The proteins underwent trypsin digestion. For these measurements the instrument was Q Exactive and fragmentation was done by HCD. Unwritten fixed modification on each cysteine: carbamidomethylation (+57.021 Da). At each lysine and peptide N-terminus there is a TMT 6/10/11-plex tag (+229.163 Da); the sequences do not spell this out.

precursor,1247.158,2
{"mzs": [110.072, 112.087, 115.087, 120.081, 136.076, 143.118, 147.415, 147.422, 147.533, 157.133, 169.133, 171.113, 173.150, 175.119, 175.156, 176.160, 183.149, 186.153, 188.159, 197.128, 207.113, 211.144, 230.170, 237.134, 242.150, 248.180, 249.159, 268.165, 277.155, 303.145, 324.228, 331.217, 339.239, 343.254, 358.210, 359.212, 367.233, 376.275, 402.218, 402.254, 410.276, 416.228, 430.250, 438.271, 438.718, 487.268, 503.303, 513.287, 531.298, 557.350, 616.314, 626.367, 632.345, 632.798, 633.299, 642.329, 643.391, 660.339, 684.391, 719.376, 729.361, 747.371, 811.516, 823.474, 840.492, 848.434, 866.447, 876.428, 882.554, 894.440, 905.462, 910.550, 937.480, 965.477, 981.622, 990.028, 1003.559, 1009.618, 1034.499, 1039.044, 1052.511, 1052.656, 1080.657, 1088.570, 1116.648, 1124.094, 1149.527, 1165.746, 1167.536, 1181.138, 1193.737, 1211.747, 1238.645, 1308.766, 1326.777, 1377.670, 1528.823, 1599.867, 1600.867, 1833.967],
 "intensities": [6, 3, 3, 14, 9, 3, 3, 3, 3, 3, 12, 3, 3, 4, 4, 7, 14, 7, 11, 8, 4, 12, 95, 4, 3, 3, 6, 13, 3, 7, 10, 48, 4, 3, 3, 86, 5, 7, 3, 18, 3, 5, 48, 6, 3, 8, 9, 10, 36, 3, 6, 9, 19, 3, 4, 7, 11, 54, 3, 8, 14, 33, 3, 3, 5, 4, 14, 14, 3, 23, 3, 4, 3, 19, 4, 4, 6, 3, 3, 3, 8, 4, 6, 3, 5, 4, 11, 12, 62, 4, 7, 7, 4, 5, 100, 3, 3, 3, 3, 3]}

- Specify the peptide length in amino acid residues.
  Peptide length = 21 residues.

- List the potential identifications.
  EATESFASDPILYRPVAVALD [99%]

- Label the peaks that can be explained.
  {"y12": 1326.777, "cleaved tag": 230.170, "b1": 359.212, "b9": 1167.536, "b4": 660.339, "b2": 430.250, "a1": 331.217, "b3": 531.298, "b5": 747.371, "b6": 894.440, "b7": 965.477, "a4": 632.345, "a2": 402.254, "b5-H2O": 729.361, "internal PI-CO": 183.149, "b6-H2O": 876.428, "a6": 866.447, "imm F": 120.081, "internal PVA": 268.165, "internal PV-CO": 169.133, "internal PI": 211.144, "internal PILYR": 643.391, "b9-H2O": 1149.527, "b3-H2O": 513.287, "internal PIL": 324.228, "a3": 503.303, "imm Y": 136.076, "internal PV": 197.128, "a5": 719.376, "b8": 1052.511, "b4-H2O": 642.329, "y9": 1003.559, "internal LY-CO": 249.159, "internal PVAVA": 438.271, "y12-H2O": 1308.766, "internal PVAV": 367.233, "y8": 840.492, "y10": 1116.648, "b19²⁺": 1124.094, "precursor-NH3²⁺": 1238.645, "internal LY": 277.155, "internal AVA": 242.150, "b14²⁺": 905.462, "b8-H2O": 1034.499, "y14": 1528.823, "b17²⁺": 1039.044, "y15 isotope": 1600.867, "b18²⁺": 1088.570, "y15": 1599.867, "internal VA-CO": 143.118, "b11": 1377.670, "internal VA": 171.113, "y8-NH3": 823.474, "y7": 684.391, "y17": 1833.967, "a7": 937.480, "imm R-NH3": 112.087}

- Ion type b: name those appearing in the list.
  b1, b2, b3, b4, b5, b6, b7, b8, b9, b11, b14, b17, b18 and b19.

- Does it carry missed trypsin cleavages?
  The peptide contains none.